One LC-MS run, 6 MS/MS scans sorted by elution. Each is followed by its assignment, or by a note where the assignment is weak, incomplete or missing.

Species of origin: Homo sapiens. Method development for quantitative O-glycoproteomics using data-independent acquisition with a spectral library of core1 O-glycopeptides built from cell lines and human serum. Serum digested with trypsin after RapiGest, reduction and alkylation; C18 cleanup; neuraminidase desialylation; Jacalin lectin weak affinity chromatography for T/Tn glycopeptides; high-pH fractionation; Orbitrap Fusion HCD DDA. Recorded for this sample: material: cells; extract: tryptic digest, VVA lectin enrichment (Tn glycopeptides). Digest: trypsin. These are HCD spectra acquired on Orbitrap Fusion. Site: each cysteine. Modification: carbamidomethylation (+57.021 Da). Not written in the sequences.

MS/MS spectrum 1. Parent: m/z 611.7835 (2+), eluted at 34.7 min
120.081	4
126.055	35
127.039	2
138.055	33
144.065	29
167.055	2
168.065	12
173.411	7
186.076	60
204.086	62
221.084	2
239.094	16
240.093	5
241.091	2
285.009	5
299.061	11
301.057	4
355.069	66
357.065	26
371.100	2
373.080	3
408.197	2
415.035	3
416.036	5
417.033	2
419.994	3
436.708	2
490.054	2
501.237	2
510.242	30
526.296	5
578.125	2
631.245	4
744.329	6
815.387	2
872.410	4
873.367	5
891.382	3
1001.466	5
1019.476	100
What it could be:
- FGSSDHLEK + O-linked sugar of composition HexNAc1 (+203.079 Da) (site open) | 90%
Ions assigned:
mz,ion
120.08,imm(F)
138.06,oxonium HexNAc fragment
144.07,oxonium HexNAc fragment
168.07,oxonium HexNAc-2H2O
186.08,oxonium HexNAc-H2O
204.09,oxonium HexNAc
408.20,y7^2
436.71,y8^2
510.24,Y0^2
526.30,y4
631.25,b6
744.33,b7
815.39,y7
872.41,y8
873.37,b8
1019.48,Y0

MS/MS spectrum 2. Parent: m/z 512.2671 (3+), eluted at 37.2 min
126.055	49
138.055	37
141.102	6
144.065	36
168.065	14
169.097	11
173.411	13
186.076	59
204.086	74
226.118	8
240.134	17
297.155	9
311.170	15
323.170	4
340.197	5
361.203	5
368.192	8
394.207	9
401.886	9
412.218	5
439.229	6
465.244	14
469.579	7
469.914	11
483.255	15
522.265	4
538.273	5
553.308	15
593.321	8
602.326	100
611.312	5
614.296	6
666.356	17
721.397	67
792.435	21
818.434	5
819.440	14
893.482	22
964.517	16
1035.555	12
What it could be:
- GAPAAATAPAPTAHK with O-linked sugar of composition HexNAc1 (+203.079 Da) (unlocalised) | 90%
Ions assigned:
mz,ion
138.06,oxonium HexNAc fragment
141.10,internal AP-CO
144.07,oxonium HexNAc fragment
168.07,oxonium HexNAc-2H2O
169.10,internal AP
186.08,oxonium HexNAc-H2O
204.09,oxonium HexNAc
226.12,b3
240.13,internal APA
297.16,b4
311.17,internal APAA
340.20,a5
361.20,y7^2
368.19,b5
401.89,y13^3
412.22,internal PAAAT
439.23,b6
483.26,internal PAAATA
522.27,b7-H2O
553.31,y5
593.32,y13-H2O^2
602.33,y13^2
611.31,b8
666.36,Y0^2
721.40,y7
792.44,y8
893.48,y9
964.52,y10
1035.56,y11

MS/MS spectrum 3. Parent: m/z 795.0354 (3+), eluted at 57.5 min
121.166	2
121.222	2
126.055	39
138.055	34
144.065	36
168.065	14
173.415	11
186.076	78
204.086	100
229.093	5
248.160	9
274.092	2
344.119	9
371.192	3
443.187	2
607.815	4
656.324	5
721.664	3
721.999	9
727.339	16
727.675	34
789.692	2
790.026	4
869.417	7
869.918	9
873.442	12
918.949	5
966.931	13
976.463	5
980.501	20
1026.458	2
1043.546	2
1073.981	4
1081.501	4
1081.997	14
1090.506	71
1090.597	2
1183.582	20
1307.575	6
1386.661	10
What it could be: no confident match

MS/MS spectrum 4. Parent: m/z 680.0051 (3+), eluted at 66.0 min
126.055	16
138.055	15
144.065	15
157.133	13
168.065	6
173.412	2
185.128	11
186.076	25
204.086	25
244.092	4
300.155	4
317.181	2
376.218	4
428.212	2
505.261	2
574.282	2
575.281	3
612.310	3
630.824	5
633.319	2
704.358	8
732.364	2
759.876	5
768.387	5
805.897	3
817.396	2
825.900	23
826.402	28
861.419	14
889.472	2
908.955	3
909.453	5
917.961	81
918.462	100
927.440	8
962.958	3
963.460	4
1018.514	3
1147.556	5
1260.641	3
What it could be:
- LADQFLEEQKQET(O-HexNAc1)QK | 90%
Formula: C87H140N22O34
Theoretical neutral mass: 2036.9902 Da
Bonds covered: 11 of 14
Source protein: Protein GOLM2 (GOLM2, Q6P4E1)
Protein's organism: Homo sapiens
Ions assigned:
mz,ion
138.06,oxonium HexNAc fragment
144.07,oxonium HexNAc fragment
157.13,a2
168.07,oxonium HexNAc-2H2O
185.13,b2
186.08,oxonium HexNAc-H2O
204.09,oxonium HexNAc
244.09,internal DQ
300.16,b3
376.22,y3
428.21,b4
505.26,y4
574.28,y9^2
575.28,b5
612.31,Y0^3
630.82,y10^2
633.32,y5
704.36,y11^2
759.88,y12-NH3^2
768.39,y12^2
825.90,y13^2
826.40,y13^2 M+1
861.42,y14^2
889.47,y7
917.96,Y0^2
918.46,Y0^2 M+1
1018.51,y8
1147.56,y9
1260.64,y10

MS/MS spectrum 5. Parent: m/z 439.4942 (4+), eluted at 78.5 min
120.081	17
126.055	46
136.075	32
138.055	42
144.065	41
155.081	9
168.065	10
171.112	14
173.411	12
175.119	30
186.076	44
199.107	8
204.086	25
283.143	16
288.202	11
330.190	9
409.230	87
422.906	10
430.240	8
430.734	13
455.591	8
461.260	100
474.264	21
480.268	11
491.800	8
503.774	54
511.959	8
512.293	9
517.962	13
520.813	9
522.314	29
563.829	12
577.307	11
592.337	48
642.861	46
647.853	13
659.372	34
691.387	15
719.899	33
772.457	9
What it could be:
- IGPTGSGPLLHIPHR with O-linked sugar of composition HexNAc1 (+203.079 Da) (unlocalised) | 90%
Ions assigned:
mz,ion
138.06,oxonium HexNAc fragment
144.07,oxonium HexNAc fragment
155.08,internal GP
168.07,oxonium HexNAc-2H2O
171.11,b2
175.12,y1
186.08,oxonium HexNAc-H2O
199.11,internal PT
204.09,oxonium HexNAc
330.19,y5^2
409.23,y3
461.26,y13^3
480.27,y14^3
491.80,y8^2
517.96,Y0^3
522.31,y4
563.83,y10^2
592.34,y11^2
642.86,y12^2
659.37,y5
691.39,y13^2
719.90,y14^2
772.46,y6

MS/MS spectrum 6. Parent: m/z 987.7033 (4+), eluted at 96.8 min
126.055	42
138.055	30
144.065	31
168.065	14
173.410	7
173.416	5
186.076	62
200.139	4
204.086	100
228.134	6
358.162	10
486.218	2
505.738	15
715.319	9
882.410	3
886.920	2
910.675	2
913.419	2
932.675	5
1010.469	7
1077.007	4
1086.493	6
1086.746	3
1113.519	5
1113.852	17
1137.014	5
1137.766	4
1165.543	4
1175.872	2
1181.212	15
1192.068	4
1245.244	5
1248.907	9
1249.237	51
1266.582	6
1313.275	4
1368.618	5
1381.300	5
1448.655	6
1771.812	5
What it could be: not identified